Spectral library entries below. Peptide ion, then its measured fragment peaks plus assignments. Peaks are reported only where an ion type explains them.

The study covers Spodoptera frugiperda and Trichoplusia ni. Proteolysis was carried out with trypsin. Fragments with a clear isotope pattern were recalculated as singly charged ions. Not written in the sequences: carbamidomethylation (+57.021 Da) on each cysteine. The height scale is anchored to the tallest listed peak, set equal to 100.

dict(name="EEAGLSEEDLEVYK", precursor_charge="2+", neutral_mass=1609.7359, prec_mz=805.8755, peak_mz=[129.066, 129.102, 130.086, 136.076, 143.118, 147.113, 171.113, 189.087, 201.123, 217.082, 229.118, 231.098, 241.082, 242.150, 243.134, 258.145, 259.092, 310.176, 312.119, 330.130, 346.124, 358.160, 369.140, 387.150, 409.245, 457.229, 461.151, 482.224, 487.203, 520.278, 538.288, 569.255, 651.371, 766.401, 895.440, 1024.483, 1111.515, 1224.601, 1281.621, 1352.660], RelativeIntensity=[14, 21, 16, 15, 19, 35, 14, 6, 13, 18, 11, 63, 51, 9, 12, 9, 64, 65, 100, 9, 10, 19, 67, 11, 38, 8, 17, 7, 12, 7, 25, 7, 26, 17, 26, 24, 76, 8, 16, 11], assignment=["int. AG", "y1-H2O", "y1-NH3", "Imm-Y", "int. GL-CO", "y1", "int. GL", "int. SE-CO", "int. LS", "int. SE", "int. DL", "a2", "b2-H2O", "int. AGL", "int. LE", "int. GLS", "b2", "y2", "b3-H2O", "b3", "int. SEE", "int. EDL", "b4-H2O", "b4", "y3", "int. DLEV", "int. SEED", "b5-H2O", "int. EEDL", "y4-H2O", "y4", "b6-H2O", "y5", "y6", "y7", "y8", "y9", "y10", "y11", "y12"])
Match probability: 0.99

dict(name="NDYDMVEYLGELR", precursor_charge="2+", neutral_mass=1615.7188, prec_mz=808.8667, peak_mz=[136.076, 158.092, 175.119, 187.071, 202.082, 203.121, 212.066, 213.050, 229.118, 230.077, 231.116, 243.133, 247.075, 251.103, 271.176, 279.097, 288.203, 293.113, 300.155, 346.140, 360.158, 376.113, 392.182, 393.140, 394.124, 410.138, 417.247, 457.241, 474.267, 490.159, 491.140, 508.167, 587.351, 733.394, 750.414, 861.443, 879.457, 978.525, 1109.566, 1224.592, 1387.658], RelativeIntensity=[68, 9, 43, 5, 30, 7, 6, 6, 7, 75, 5, 4, 7, 11, 8, 20, 49, 4, 7, 5, 4, 13, 5, 22, 16, 7, 5, 5, 35, 5, 14, 29, 23, 4, 55, 13, 100, 74, 57, 61, 19], assignment=["Imm-Y", "y1-NH3", "y1", "int. GE", "a2", "int. MV-CO", "b2-H2O", "b2-NH3", "int. VE", "b2", "int. MV", "int. EL", "int. DM", "int. DY-CO", "y2-NH3", "int. DY", "y2", "int. EY", "int. LGE", "int. DMV", "int. MVE", "b3-NH3", "int. VEY", "b3", "int. DYD", "int. YDM", "y3", "y4-NH3", "y4", "b4-H2O", "b4-NH3", "b4", "y5", "y6-NH3", "y6", "y7-H2O", "y7", "y8", "y9", "y10", "y11"])
Match probability: 0.99